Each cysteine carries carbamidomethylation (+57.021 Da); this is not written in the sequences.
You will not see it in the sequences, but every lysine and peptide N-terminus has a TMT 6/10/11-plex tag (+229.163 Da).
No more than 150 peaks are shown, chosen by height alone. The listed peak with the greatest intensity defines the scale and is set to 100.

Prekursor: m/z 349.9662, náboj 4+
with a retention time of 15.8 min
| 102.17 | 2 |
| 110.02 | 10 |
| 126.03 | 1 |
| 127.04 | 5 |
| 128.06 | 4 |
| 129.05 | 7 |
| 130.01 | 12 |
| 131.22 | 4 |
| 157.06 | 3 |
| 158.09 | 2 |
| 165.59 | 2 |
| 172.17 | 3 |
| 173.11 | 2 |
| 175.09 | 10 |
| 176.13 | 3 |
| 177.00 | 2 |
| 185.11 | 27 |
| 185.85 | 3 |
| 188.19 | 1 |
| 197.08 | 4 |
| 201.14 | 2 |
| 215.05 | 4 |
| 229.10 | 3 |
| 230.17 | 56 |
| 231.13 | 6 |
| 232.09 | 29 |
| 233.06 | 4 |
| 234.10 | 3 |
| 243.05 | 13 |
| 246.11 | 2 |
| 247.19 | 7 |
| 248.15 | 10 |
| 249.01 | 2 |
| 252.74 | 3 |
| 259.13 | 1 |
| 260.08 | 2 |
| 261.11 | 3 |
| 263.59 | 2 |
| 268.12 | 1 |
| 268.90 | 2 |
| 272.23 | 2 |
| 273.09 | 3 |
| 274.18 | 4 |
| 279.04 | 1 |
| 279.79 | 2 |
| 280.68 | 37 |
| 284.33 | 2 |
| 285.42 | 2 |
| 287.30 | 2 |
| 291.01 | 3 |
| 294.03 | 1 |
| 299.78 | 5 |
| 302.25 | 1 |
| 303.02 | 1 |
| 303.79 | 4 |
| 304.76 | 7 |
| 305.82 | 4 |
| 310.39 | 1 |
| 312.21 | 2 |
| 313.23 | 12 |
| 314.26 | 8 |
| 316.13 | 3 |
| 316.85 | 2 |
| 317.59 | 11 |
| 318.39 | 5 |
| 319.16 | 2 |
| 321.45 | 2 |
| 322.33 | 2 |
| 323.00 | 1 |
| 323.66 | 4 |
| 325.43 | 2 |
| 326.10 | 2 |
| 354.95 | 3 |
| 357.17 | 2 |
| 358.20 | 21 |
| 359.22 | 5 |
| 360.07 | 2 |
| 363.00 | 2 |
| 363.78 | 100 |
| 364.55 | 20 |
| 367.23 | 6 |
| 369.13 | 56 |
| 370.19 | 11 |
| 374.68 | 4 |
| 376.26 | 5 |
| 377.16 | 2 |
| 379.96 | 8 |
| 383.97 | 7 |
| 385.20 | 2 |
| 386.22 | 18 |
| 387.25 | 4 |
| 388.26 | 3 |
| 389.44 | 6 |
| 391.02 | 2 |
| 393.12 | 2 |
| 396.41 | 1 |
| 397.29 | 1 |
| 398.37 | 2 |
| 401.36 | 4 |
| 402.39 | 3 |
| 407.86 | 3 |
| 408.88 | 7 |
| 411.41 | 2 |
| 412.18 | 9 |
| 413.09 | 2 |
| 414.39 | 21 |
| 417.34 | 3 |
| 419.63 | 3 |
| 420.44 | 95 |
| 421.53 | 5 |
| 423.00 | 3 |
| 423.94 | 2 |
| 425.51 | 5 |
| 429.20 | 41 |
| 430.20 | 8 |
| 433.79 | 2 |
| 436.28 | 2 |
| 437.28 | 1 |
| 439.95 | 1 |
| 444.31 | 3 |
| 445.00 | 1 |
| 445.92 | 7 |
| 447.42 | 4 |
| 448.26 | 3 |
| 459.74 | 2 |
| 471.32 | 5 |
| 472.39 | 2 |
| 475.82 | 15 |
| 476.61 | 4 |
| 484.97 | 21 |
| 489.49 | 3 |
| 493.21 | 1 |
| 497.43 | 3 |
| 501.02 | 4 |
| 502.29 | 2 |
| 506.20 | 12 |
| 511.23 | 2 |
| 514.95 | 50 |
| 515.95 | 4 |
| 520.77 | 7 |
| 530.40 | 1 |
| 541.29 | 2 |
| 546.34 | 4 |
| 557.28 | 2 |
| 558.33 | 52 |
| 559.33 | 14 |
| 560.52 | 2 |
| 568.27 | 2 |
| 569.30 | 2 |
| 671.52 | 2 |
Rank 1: QAELKHGR
Probability: 0.50
Other possibilities: QAEIKHGR (0.50)
I/L variants: identical fragment masses.
Neutral mass: 1395.836 Da
Peak labels for the leading candidate: 363.78 is y4^2+ | 420.44 is y5^2+ | 369.13 is y3 | 558.33 is b3 | 514.95 is b5^2+ | 429.20 is b2 | 280.68 is y5^3+ | 232.09 is y2 | 185.11 is y3^2+ | 484.97 is y6^2+ | 358.20 is b1 | 475.82 is y6-18^2+ | 559.33 is b3 iso1 | 243.05 is y4^3+ | 370.19 is y3 iso1 | 110.02 is Imm-H | 175.09 is y1 | 412.18 is b2-17 | 430.20 is b2 iso1 | 359.22 is b1 iso1 | 413.09 is b2-17 iso1

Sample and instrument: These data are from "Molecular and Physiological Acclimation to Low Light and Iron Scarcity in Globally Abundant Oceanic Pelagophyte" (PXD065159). Species sampled: Pelagomonas calceolata. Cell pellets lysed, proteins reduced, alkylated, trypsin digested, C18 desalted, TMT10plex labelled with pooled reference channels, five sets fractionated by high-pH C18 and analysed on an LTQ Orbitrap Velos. Protein cleavage by trypsin. Which instrument and fragmentation? LTQ Orbitrap Velos and CID. The fragment scans are low resolution (about ±0.5 m/z).